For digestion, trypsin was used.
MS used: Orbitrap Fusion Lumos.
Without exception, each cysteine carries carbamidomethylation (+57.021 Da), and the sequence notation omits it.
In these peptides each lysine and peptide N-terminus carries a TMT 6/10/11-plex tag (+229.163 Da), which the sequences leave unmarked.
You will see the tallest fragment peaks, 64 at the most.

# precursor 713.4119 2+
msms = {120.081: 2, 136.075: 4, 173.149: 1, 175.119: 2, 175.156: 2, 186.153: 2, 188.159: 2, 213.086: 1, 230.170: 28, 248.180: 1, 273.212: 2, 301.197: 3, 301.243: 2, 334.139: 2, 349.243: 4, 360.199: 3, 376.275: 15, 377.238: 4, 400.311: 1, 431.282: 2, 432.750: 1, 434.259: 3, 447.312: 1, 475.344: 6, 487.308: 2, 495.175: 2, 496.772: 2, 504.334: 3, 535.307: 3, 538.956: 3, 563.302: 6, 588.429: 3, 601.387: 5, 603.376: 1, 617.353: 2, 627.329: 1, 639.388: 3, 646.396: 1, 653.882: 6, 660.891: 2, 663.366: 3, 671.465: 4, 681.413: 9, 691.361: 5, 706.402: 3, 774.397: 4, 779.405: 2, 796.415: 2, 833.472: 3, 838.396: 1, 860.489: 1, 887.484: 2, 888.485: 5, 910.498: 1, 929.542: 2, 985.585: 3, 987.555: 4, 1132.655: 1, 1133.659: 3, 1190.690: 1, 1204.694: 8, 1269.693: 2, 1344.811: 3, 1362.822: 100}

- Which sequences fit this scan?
  FGEQM(ox)IVK
Match confidence: confident, 99%
Runners-up: none found

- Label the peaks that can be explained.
  120.081 immonium F | 230.170 tag ion | 349.243 a1 | 376.275 y1 | 377.238 b1 | 434.259 b2 | 475.344 y2 | 535.307 a3 | 563.302 b3 | 588.429 y3 | 663.366 a4 | 671.465 y4-CH4SO | 681.413 parent-CH4SO^2 | 691.361 b4 | 774.397 b5-CH4SO | 838.396 b5 | 887.484 b6-CH4SO | 985.585 y7-CH4SO